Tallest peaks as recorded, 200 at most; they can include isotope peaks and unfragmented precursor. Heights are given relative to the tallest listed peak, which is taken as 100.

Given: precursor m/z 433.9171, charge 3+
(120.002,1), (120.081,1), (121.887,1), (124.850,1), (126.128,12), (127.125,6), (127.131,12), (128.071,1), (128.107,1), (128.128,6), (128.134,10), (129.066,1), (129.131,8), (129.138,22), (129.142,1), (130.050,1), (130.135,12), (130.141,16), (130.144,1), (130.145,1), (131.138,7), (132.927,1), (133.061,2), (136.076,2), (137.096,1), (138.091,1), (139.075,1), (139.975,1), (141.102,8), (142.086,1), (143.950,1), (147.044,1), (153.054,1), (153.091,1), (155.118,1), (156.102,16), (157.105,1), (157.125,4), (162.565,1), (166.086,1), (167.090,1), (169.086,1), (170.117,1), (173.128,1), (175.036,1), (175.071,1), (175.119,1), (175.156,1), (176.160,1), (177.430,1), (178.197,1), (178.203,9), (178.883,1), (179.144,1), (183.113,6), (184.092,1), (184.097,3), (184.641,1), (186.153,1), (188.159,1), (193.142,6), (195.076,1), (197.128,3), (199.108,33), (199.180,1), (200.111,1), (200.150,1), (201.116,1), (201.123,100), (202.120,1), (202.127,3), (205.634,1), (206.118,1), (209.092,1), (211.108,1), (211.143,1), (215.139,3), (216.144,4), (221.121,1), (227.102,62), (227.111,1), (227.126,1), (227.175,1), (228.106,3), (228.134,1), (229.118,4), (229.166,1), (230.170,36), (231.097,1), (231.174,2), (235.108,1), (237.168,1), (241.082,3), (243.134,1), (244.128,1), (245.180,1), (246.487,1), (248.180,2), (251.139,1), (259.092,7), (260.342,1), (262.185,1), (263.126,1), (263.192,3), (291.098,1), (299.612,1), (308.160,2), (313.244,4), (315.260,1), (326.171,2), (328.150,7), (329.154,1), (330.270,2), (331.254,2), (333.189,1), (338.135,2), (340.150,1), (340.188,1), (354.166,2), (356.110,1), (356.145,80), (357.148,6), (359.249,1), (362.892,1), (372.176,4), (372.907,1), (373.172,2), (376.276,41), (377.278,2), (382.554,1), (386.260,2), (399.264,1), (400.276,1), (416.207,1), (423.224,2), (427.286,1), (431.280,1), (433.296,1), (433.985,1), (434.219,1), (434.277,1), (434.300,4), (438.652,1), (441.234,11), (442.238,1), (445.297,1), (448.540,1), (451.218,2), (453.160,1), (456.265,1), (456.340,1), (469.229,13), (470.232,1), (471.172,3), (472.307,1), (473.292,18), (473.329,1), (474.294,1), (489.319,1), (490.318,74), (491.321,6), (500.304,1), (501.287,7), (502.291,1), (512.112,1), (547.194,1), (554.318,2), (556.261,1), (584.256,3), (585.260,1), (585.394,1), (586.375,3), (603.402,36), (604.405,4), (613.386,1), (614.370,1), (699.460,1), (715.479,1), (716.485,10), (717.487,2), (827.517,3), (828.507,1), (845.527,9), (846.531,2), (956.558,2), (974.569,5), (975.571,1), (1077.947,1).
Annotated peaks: a(2) = 201.12 | PEE internal = 356.15 | y(2) = 490.32 | PE internal = 227.10 | y(1) = 376.28 | intact tag = 230.17 | y(3) = 603.40 | PE-CO internal = 199.11 | tag reporter = 129.14 | y(2)-NH3 = 473.29 | tag reporter = 130.14 | IPEE internal = 469.23 | tag reporter = 127.13 | tag reporter = 130.14 | tag reporter = 126.13 | y(4) = 716.49 | tag reporter = 128.13 | y(5) = 845.53 | tag reporter = 129.13 | EE internal = 259.09 | tag reporter = 131.14 | tag reporter = 128.13 | y(2) M+1 = 491.32 | tag reporter = 127.13 | PEE internal M+1 = 357.15 | y(6) = 974.57 | y(3) M+1 = 604.41 | b(2) = 229.12 | EEI internal = 372.18 | y(3)-NH3 = 586.38 | a(2) M+1 = 202.13 | EI-CO internal = 215.14 | EE-H2O internal = 241.08 | b(5) = 584.26 | y(5)-H2O = 827.52 | y(1) M+1 = 377.28 | EEI-H2O internal = 354.17 | y(4) M+1 = 717.49 | b(3) = 326.17 | PEE-H2O internal = 338.14 | y(5) M+1 = 846.53 | intact tag M+1 = 231.17 | y(6)-H2O = 956.56 | b(3)-H2O = 308.16 | PE-CO internal M+1 = 200.11 | IPEE internal M+1 = 470.23 | EI internal = 243.13 | y(2)-H2O = 472.31 | IL-CO internal = 199.18 | EE-CO internal = 231.10 | a(5) = 556.26 | y(5)-NH3 = 828.51 | y(6) M+1 = 975.57 | y(2)-NH3 M+1 = 474.29 | y(3)-H2O = 585.39 | y(1)-NH3 = 359.25 | b(5) M+1 = 585.26 | IPE internal = 340.19 | LN internal = 228.13 | y(4)-NH3 = 699.46 | tag reporter = 129.14 | PE-H2O internal = 209.09 | b(2)-H2O = 211.11 | tag reporter = 130.15 | IP internal = 211.14 | IL internal = 227.18 | tag reporter = 130.14
Peptide call: DIPEEILNK(tmt)
Chance of being right: 99%
PTMs: a TMT 6/10/11-plex tag on K9
Chemical formula: C55[13C]4H99N12[15N]O19
Explained intensity: 80%
Species: Mus musculus
Order not shown by the fragments: D1-I2

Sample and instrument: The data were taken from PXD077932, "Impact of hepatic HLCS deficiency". This sample is of Mus musculus origin. Liver lysed in 8 M urea/TEAB, digested with LysC and trypsin, TMT 10-plex labelled, basic pH reverse-phase fractionation into 24 fractions, each run 2 h on Easy nLC 1200 with Orbitrap Fusion Lumos, HCD MS2. The sample: run type: fraction series; material: liver; genotype: Hlcs floxed; time: 24 h fasted; tmt mix: eGFP-injected control and iCre-injected Hlcs liver knockout; fraction: 23. Peptides were produced with trypsin as the protease. For these measurements the instrument was Orbitrap Fusion Lumos and fragmentation was done by HCD.